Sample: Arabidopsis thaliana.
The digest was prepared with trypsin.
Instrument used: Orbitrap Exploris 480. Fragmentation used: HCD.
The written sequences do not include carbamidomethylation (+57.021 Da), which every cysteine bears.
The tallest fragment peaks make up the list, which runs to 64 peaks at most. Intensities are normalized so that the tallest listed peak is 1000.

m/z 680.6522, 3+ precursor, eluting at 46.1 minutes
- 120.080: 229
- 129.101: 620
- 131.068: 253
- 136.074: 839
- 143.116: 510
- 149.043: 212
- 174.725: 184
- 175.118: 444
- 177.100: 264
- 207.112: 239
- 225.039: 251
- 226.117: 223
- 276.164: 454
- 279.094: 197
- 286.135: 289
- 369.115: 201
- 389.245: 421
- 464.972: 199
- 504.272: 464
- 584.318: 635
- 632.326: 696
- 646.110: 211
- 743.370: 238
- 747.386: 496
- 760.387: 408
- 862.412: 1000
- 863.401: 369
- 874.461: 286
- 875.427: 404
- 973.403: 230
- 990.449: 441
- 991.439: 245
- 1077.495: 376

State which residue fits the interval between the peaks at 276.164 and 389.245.
With a residue mass of 113.084, leucine or isoleucine (L/I) matches the gap of 113.081.

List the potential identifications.
  WRGLAYDTSDDQQDITR (confidence 0.99)

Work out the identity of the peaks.
immonium Y = 136.074, y1+ = 175.118, y2+ = 276.164, int YD = 279.094, y3+ = 389.245, y4+ = 504.272, b5+ = 584.318, y5+ = 632.326, y6-NH3+ = 743.370, b6+ = 747.386, y6+ = 760.387, b7+ = 862.412, y7+ = 875.427, y8-NH3+ = 973.403, y8+ = 990.449

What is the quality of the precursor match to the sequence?
Since the calculated m/z is 680.6521, the error works out to +0.2 ppm.